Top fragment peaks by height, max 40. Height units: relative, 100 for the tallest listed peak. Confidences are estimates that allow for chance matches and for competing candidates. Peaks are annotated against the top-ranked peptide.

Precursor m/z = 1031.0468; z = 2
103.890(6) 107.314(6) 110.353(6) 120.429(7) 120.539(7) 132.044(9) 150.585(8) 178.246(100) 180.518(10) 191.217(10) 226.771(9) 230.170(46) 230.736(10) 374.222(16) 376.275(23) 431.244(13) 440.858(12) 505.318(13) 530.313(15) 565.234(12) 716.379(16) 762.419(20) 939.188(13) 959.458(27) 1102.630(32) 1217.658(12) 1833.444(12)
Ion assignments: 376.275 [y1 +K(+229.16)], 505.318 [y2 +E], 762.419 [y5 +GAE], 1102.630 [y9], 1217.658 [y10 +D], 374.222 [b2 +(+229.16)-GS], 431.244 [b3 +G], 530.313 [b4 +V], 716.379 [b6 +GE], 959.458 [b8 +QD], 230.170 [cleaved tag]
Top candidate: (+229.16)-GSGVGEQDGGLIGAEEK(+229.16)
P(correct): 99%
Other candidates: -
PTMs: a TMT 6/10/11-plex tag on the N-terminus and a TMT 6/10/11-plex tag on K17 | Elemental formula: C81[13C]8H147N21[15N]2O32 | Precursor mass error: -0.1 ppm | Intensity explained: 50% | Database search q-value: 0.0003 | Precursor neutral mass: 2060.079 Da | Stretches of unproven order: G1-S2, G5-E6, G9-I12, G13-E15

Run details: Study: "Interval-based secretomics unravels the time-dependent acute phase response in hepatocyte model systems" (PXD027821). Origin (species): Homo sapiens. Recorded for this sample: material: secretome (cell culture supernatant). The digest was prepared with trypsin. Source instrument: Q Exactive.